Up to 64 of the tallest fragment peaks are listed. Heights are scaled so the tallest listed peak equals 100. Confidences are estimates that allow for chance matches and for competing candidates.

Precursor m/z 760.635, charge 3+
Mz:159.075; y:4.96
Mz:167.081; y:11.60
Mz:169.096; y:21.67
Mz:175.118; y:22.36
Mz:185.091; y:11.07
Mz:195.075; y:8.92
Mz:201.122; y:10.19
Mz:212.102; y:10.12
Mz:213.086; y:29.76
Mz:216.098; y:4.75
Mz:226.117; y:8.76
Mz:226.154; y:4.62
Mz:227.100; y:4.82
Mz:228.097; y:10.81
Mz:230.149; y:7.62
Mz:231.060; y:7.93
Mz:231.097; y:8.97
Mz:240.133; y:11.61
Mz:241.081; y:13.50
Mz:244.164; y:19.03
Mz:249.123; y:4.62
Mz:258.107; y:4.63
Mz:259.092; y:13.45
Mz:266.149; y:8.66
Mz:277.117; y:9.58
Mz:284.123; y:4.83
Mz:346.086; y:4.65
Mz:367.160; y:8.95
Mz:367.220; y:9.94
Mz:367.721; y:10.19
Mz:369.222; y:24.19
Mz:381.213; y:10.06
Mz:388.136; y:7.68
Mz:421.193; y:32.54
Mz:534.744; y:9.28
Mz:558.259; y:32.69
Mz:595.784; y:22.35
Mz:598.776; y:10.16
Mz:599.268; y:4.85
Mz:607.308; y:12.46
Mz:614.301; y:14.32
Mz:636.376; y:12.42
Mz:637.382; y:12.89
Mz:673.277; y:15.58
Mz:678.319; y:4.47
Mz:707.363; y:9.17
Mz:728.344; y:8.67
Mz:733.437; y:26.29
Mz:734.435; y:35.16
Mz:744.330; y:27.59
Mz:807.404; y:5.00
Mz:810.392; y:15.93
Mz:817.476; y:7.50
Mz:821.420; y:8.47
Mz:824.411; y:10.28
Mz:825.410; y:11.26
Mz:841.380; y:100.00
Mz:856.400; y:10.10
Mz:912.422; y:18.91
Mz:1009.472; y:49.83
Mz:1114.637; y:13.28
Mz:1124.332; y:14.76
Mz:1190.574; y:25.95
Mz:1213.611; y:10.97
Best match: FEEEEDDDDFPAPADGYYR, 90%
Modified residues: none
Elemental formula: C100H130N22O40
Intensity explained: 37%
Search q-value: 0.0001
Source protein: Synaptic vesicle glycoprotein 2A (Sv2a, Q02563)
Species: Rattus norvegicus
Neutral mass: 2278.883 Da
Fragment annotation: 175.12 = y1; 558.26 = y4; 744.33 = y6; 841.38 = y7; 421.19 = y7 2+; 912.42 = y8; 1009.47 = y9; 277.12 = b2; 1124.33 = b9; 249.12 = a2; 240.13 = internal-APA; 266.15 = internal-PAP; 284.12 = internal-PAD; 346.09 = internal-DDD; 388.14 = internal-EEE

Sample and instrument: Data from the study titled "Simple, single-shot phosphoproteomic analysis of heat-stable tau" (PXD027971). The study covers Macaca mulatta and Rattus norvegicus. Proteolysis: trypsin. MS/MS acquired on Q Exactive.